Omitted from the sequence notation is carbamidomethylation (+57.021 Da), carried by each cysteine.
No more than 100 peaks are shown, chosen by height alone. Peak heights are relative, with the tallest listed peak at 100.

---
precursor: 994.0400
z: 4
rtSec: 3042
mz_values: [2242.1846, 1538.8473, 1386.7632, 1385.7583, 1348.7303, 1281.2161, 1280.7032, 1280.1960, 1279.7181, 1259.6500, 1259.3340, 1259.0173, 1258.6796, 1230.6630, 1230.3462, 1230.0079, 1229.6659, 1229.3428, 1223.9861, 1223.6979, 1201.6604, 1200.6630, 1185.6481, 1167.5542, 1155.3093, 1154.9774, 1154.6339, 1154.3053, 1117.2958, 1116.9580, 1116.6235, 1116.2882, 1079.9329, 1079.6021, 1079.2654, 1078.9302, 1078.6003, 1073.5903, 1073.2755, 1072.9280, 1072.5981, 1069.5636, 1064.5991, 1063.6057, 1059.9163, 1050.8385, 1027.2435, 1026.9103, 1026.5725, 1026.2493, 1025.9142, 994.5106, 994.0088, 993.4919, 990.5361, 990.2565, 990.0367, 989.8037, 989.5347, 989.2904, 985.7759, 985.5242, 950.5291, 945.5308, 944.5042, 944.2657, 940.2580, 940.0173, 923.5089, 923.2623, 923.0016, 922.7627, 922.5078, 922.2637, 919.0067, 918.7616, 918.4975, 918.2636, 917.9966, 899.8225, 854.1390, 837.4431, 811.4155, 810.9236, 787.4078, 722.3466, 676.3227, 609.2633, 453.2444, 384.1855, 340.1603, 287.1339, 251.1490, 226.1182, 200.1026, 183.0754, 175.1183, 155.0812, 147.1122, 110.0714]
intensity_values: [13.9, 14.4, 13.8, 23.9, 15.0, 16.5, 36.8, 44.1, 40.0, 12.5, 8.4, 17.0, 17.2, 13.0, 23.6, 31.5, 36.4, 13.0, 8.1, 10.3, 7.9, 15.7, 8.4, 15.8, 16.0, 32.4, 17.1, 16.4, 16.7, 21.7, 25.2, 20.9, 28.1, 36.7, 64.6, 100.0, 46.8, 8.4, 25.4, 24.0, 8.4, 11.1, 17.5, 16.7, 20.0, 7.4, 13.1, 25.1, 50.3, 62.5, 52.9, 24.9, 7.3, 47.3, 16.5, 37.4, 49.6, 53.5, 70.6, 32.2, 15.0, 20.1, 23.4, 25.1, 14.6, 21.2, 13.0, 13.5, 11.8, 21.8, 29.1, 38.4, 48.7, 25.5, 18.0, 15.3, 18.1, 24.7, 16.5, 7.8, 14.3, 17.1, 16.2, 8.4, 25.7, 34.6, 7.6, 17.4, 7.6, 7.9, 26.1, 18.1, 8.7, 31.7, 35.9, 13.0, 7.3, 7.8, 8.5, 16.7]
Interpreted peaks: 147.1122 [y1]; 837.4431 [y7]; 950.5291 [y8]; 1063.6057 [y9]; 1200.6630 [y10]; 1385.7583 [y12]; 1280.1960 [y23²⁺]; 1348.7303 [y24²⁺]; 1538.8473 [y28²⁺]; 1059.9163 [y29³⁺]; 1229.6659 [y34³⁺]; 922.5078 [y34⁴⁺]; 1258.6796 [y35³⁺]; 944.2657 [y35⁴⁺]; 200.1026 [b2]; 287.1339 [b3]; 384.1855 [b4]; 1064.5991 [y19-NH3²⁺]; 183.0754 [b2-NH3]; 609.2633 [b6-NH3]; 722.3466 [b7-NH3]; 989.5347 [p-H2O⁴⁺]; 340.1603 [int. PQN]; 453.2444 [int. PQNL]; 110.0714 [Imm-H]; 922.7627 [y34⁴⁺ iso1]; 1201.6604 [y10 iso1]; 1230.0079 [y34³⁺ iso1]; 1230.3462 [y34³⁺ iso2]; 1259.0173 [y35³⁺ iso1]; 1280.7032 [y23²⁺ iso1]; 1281.2161 [y23²⁺ iso2]; 1386.7632 [y12 iso1]
Top hit: QASPQNLGTPGLLHPQ[Deamidated]TSPLLHSLVGQHILSVQQFTK
Estimated confidence: fair

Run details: Sample source (organism): Homo sapiens. Enzymatic digestion was performed using trypsin. Spectra were acquired by HCD fragmentation.